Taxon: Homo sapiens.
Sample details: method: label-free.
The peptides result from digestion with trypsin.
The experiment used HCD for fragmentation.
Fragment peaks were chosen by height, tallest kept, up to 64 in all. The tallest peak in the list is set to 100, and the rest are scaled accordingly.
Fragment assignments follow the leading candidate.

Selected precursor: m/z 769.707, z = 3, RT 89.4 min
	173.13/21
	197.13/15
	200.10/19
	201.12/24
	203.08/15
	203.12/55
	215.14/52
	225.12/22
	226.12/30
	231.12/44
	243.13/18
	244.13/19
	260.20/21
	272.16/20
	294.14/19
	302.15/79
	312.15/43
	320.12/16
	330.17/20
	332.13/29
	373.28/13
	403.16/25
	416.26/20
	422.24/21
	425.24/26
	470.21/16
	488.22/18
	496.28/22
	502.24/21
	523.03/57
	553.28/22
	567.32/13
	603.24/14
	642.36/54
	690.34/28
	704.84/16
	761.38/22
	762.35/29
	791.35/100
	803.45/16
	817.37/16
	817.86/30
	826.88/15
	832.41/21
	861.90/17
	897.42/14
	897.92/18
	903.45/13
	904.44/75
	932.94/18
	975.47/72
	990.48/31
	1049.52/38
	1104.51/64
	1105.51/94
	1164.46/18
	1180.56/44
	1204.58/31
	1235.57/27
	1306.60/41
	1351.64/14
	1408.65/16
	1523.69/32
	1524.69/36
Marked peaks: 422.24 -> y4 | 553.28 -> y5 | 690.34 -> y6 | 761.38 -> y7 | 832.41 -> y8 | 903.45 -> y9 | 990.48 -> y10 | 1105.51 -> y11 | 1204.58 -> y12 | 1351.64 -> y13 | 1408.65 -> y14 | 704.84 -> y14++ | 1523.69 -> y15 | 762.35 -> y15++ | 861.90 -> y17++ | 897.42 -> y18++ | 932.94 -> y19++ | 243.13 -> b2 | 330.17 -> b3 | 817.37 -> y16-H2O++ | 817.86 -> y16-NH3++ | 225.12 -> b2-H2O | 312.15 -> b3-H2O | 425.24 -> b4-H2O | 496.28 -> b5-H2O | 567.32 -> b6-H2O | 215.14 -> a2 | 272.16 -> SLA internal | 320.12 -> N(+0.98)GF internal | 897.92 -> y18++ isotope | 1524.69 -> y15 isotope
Possible sequences:
  ELSLAAAQN(+0.98)GFVDSAAAHMGAFK (99%)
Mods: deamidation on N9
Formula: C101H155N27O33S
Source protein: Zinc finger protein ZIC 2 (ZIC2, O95409)
Location: 39-61
Organism: Homo sapiens
Neutral mass: 2306.099 Da
Order not fixed by the main ion series: E1-L2, A7-Q8, G20-K23